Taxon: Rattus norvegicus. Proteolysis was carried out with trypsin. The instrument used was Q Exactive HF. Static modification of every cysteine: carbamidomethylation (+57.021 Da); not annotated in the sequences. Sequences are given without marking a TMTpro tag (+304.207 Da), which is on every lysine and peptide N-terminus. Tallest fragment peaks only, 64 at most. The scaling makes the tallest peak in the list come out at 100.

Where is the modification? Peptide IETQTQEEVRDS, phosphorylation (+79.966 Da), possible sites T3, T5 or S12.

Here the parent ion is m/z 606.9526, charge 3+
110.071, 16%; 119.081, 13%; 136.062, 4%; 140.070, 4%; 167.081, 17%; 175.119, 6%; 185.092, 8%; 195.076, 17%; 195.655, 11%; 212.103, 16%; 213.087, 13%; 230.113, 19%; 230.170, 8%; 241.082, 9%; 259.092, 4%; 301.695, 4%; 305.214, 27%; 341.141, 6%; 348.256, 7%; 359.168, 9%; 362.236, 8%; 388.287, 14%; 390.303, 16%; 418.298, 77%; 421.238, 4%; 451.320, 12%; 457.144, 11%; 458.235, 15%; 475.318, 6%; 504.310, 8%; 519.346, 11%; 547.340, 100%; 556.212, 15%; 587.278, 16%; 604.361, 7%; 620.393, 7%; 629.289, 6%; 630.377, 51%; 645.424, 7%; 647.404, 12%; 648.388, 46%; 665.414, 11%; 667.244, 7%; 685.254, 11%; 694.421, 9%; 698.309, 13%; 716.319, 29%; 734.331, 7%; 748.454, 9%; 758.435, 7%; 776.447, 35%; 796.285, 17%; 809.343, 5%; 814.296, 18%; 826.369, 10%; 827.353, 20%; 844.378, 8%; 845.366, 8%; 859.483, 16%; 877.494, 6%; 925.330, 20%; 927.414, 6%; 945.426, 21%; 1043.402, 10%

It is on S12, making the peptide IETQTQEEVRDS[+79.9663]. y4 at 556.212, y5 at 685.254 and y6 at 814.296 will fit S12 but will not fit T5. b3 at 648.388, b4 at 776.447 and y6 at 814.296 can be explained by S12 but not by T3.

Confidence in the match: almost certain, 99%
Marked peaks: [(457.144, "y3 +RDS[+79.9663]"), (556.212, "y4 +V"), (685.254, "y5 +E"), (814.296, "y6 +E"), (1043.402, "y8 +TQ"), (418.298, "b1 +I"), (547.340, "b2 +E"), (648.388, "b3 +T"), (776.447, "b4 +Q"), (877.494, "b5 +T"), (359.168, "y3-H3PO4"), (458.235, "y4-H3PO4"), (587.278, "y5-H3PO4"), (667.244, "y5-H2O"), (716.319, "y6-H3PO4"), (796.285, "y6-H2O"), (844.378, "y7-H3PO4"), (925.330, "y7-NH3"), (945.426, "y8-H3PO4"), (630.377, "b3-H2O"), (758.435, "b4-H2O"), (859.483, "b5-H2O"), (390.303, "a1"), (519.346, "a2"), (620.393, "a3"), (748.454, "a4"), (212.103, "internal-TQ-H2O"), (230.113, "internal-TQ"), (241.082, "internal-EE-H2O"), (259.092, "internal-EE"), (305.214, "whole tag")]